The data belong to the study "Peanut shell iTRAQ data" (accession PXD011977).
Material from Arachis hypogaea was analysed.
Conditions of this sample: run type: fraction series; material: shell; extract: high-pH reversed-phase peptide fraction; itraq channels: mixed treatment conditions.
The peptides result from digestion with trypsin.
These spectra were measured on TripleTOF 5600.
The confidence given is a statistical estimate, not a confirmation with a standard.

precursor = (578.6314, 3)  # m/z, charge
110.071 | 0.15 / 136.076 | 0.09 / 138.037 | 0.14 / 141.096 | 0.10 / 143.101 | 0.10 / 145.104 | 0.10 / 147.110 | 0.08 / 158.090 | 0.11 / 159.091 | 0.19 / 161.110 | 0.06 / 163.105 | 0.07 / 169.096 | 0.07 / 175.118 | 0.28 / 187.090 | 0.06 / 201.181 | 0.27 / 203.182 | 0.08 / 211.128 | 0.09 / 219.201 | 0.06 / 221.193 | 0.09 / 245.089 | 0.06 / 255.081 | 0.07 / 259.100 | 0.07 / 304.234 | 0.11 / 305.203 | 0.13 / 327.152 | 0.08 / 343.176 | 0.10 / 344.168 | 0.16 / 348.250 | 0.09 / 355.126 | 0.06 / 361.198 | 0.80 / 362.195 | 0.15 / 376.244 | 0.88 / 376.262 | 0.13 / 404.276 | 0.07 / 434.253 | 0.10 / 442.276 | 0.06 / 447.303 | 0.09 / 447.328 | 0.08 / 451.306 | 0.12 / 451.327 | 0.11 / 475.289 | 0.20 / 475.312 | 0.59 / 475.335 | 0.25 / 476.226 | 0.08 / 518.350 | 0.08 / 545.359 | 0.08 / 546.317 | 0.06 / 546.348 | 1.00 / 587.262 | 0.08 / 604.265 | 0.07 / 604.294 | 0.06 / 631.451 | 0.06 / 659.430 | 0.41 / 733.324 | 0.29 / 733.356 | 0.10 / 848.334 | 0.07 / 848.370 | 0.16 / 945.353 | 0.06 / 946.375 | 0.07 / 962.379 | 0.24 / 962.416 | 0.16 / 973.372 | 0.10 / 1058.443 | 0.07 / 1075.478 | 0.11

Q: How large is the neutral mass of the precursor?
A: Mass (neutral) 1732.872 Da, computed as (m/z − 1.00728) × 3.

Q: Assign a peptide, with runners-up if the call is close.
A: (itraq8)-AVALLNDEQDWR
Estimated confidence: 99%

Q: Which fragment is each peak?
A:
* 546.35 = b3
* 376.24 = b1
* 361.20 = y2
* 475.31 = b2
* 659.43 = b4
* 733.32 = y5
* 175.12 = y1
* 962.38 = y7
* 159.09 = immonium W
* 848.37 = y6
* 344.17 = y2-NH3
* 158.09 = y1-NH3
* 1075.48 = y8
* 348.25 = a1
* 447.33 = a2
* 518.35 = a3
* 476.23 = y3
* 587.26 = y4-NH3
* 1058.44 = y8-NH3
* 945.35 = y7-NH3
* 631.45 = a4
* 604.29 = y4

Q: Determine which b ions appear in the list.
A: b1, b2, b3 and b4.

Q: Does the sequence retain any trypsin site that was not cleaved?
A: No missed sites.

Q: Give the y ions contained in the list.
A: y1, y2, y3, y4, y5, y6, y7 and y8.

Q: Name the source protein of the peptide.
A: La-related protein 6A (Ahy_A10g051338, A0A445BCG4), residues 269 to 280.